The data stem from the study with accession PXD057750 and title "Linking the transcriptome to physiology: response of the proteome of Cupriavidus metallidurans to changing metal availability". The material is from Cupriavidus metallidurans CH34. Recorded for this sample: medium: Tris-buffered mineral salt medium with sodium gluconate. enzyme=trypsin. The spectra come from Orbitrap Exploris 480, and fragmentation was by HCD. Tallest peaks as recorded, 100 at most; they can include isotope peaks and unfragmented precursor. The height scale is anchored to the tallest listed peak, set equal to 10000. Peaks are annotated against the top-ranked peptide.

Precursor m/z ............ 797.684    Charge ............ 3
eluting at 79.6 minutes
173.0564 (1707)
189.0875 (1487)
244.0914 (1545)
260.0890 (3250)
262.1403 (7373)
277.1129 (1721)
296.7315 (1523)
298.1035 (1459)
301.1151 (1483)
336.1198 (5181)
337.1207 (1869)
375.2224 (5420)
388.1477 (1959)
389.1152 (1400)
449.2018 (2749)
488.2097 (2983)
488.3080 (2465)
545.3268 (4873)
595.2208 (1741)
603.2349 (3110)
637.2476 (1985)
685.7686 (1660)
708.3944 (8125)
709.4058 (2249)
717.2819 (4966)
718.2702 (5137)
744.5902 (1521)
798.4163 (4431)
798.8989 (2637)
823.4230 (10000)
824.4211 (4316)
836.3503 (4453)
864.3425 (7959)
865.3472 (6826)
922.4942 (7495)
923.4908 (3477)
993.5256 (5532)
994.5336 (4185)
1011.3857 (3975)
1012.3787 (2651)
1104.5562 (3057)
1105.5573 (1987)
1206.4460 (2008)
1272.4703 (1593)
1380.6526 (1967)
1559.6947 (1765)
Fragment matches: 173.0564 (int GD) | 189.0875 (a2) | 244.0914 (int DQ) | 260.0890 (int SGD) | 262.1403 (y2) | 301.1151 (int GDQ) | 336.1198 (int DYG) | 337.1207 (int DYG M+1) | 375.2224 (y3) | 388.1477 (int SGDQ) | 449.2018 (int AVDY) | 488.2097 (b4) | 488.3080 (y4) | 545.3268 (y5) | 603.2349 (b5) | 708.3944 (y6) | 717.2819 (b6) | 823.4230 (y7) | 824.4211 (y7 M+1) | 836.3503 (a7) | 864.3425 (b7) | 865.3472 (b7 M+1) | 922.4942 (y8) | 923.4908 (y8 M+1) | 993.5256 (y9) | 994.5336 (y9 M+1) | 1011.3857 (b8) | 1104.5562 (y10-NH3) | 1105.5573 (y10-NH3 M+1) | 1380.6526 (y13)
Likeliest peptide: DTDRDNFM(ox)SGDQAVDYGLIDK 99%
Modifications: oxidation on M8
Calculated mass: 2390.0332 Da
Explained intensity: 78%
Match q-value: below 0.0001
Species: Cupriavidus metallidurans
Measured neutral mass: 2390.030 Da
Stretches of unproven order: D1-R4, S9-Q12, D20-K21